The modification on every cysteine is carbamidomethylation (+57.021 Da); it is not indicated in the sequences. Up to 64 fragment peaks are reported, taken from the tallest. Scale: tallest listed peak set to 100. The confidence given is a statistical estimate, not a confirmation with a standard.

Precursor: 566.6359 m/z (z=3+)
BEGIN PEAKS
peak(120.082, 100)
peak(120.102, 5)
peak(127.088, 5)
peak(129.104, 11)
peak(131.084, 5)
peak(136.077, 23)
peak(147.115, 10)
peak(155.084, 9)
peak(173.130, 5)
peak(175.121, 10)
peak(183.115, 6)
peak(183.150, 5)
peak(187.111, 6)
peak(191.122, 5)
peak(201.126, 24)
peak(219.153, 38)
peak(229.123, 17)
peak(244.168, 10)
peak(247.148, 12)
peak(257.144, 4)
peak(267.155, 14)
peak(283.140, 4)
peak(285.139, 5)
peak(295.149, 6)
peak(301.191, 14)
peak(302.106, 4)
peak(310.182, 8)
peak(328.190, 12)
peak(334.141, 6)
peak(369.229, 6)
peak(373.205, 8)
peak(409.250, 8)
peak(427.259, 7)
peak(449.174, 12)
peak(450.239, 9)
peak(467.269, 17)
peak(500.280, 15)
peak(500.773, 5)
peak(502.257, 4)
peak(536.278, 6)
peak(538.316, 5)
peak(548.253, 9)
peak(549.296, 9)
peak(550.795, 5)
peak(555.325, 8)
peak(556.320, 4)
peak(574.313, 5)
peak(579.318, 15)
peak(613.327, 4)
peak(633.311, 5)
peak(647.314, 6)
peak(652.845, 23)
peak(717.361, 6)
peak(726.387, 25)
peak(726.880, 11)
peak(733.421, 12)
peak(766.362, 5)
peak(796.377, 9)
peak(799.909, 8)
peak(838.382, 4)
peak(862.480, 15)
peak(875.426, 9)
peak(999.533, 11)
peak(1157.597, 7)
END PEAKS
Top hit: VFFFGTHETAFLGPK
Probability: 0.99
Close rivals: n/a
Calculated mass: 1696.8613 Da
Error: +14.4 ppm
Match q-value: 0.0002
Cleavage: one end was not made by the enzyme
Peak identities:
- 120.082: imm. F
- 129.104: y1-18
- 147.115: y1
- 219.153: a2
- 244.168: y2
- 247.148: b2
- 301.191: y3
- 500.280: y9^2+
- 550.795: y10^2+
- 652.845: y12^2+
- 717.361: y13-18^2+
- 726.387: y13^2+
- 733.421: y7
- 799.909: y14^2+
- 862.480: y8
- 999.533: y9
- 1157.597: y11

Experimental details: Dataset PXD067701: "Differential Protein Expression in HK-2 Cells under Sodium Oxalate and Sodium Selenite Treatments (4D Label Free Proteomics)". This one is from Homo sapiens. Conditions of this sample: strain: HK-2; material: cells; treatment: sodium oxalate. Digested with trypsin. Instrument: Q Exactive, HCD.